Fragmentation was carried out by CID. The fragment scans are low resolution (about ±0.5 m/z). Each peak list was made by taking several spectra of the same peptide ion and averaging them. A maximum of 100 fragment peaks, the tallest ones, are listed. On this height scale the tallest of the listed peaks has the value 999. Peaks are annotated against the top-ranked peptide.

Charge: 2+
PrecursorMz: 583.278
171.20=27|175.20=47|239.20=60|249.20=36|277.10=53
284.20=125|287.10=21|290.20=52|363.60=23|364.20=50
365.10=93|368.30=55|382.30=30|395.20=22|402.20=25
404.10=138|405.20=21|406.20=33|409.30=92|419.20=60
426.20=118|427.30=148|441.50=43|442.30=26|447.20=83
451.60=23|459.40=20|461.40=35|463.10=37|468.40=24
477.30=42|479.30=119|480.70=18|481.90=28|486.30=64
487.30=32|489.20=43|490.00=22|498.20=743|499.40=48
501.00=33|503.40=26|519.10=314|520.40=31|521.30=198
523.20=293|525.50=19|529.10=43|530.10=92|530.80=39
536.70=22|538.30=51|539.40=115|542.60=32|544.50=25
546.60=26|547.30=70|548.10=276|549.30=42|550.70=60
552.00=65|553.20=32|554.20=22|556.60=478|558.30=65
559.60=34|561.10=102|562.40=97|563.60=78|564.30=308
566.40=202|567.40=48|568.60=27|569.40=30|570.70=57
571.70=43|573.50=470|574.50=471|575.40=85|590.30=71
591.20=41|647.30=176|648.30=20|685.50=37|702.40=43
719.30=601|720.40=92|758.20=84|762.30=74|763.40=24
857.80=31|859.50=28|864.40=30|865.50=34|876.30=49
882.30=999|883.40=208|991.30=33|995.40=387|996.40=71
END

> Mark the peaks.
171.20 b2 | 175.20 y1 | 284.20 b3 | 290.20 y2 | 404.10 y3 | 405.20 y3 isotope | 419.20 a4 | 447.20 b4 | 498.20 y8++ | 519.10 y4 | 558.30 b5-H2O | 574.50 precursor-H2O++ | 590.30 y5 | 647.30 b6 | 648.30 b6 isotope | 719.30 y6 | 720.40 y6 isotope | 762.30 b7 | 763.40 b7 isotope | 864.40 y7-H2O | 876.30 b8 | 882.30 y7 | 883.40 y7 isotope | 991.30 b9 | 995.40 y8 | 996.40 y8 isotope

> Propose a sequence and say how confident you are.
{"AVIYEADNDR": "near certain, 99%"}

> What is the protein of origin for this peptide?
Large ribosomal subunit protein uL4m (yml6, O74801), residues 41 to 50.